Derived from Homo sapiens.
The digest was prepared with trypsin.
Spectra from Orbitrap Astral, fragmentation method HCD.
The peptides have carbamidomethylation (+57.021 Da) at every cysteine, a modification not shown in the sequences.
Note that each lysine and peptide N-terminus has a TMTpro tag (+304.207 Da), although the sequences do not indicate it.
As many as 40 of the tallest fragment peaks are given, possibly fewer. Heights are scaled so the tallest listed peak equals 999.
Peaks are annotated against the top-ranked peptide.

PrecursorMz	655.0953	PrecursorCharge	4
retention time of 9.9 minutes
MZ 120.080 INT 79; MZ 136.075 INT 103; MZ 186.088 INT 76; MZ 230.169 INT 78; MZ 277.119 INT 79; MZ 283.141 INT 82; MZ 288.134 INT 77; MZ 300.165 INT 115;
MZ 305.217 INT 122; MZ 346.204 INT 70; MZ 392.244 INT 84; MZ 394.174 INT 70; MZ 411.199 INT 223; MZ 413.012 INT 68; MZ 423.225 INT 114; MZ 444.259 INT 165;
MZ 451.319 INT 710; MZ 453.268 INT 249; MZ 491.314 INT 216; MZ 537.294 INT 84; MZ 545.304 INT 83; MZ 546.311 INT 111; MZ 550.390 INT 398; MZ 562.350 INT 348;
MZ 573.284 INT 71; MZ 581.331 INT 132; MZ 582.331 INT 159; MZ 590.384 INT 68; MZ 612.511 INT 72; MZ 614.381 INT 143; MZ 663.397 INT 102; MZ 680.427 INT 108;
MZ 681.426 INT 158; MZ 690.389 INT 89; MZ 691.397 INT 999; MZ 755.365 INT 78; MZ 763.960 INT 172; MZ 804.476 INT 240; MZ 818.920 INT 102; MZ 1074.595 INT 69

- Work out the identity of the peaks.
  120.080 imm F, 186.088 internal NA, 277.119 internal FE, 283.141 internal PAN, 392.244 b1, 411.199 internal PANQ, 451.319 y1, 491.314 b2, 546.311 y7++, 550.390 y2, 562.350 b3, 663.397 a4, 681.426 y3, 691.397 b4, 804.476 b5, 1074.595 y7-NH3

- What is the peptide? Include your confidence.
  SVAEITNACFEPANQMVK
Certainty: confident, 99%